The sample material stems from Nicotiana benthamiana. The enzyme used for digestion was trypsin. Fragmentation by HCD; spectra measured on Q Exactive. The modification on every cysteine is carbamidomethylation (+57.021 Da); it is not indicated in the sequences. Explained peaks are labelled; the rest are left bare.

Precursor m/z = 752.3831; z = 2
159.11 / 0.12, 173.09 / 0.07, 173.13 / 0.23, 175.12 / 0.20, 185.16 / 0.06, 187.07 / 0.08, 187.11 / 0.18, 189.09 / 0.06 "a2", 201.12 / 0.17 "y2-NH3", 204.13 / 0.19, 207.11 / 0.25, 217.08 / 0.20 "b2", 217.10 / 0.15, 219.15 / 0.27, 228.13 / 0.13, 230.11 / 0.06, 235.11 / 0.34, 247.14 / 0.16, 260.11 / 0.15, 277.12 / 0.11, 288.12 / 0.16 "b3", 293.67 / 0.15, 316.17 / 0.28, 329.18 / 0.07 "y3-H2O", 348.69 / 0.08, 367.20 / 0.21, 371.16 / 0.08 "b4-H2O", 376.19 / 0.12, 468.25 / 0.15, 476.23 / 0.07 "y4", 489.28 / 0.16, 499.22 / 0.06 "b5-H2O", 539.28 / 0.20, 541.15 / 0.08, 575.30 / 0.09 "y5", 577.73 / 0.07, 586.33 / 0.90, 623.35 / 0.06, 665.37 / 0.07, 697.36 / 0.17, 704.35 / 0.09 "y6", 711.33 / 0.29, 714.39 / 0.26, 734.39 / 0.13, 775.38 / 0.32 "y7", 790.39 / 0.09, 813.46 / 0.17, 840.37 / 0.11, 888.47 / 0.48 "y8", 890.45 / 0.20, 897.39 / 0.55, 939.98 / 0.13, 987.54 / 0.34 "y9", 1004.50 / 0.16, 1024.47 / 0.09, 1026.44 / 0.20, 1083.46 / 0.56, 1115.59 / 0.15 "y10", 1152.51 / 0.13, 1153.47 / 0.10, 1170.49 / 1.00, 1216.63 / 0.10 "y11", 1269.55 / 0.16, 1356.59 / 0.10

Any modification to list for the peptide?
Modifications to report: none.

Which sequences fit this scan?
TDATQVLAEVEEAK
Confidence: 99%

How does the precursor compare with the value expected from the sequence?
Since the calculated m/z is 752.3805, the error works out to +3.5 ppm.

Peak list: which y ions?
y4, y5, y6, y7, y8, y9, y10 and y11.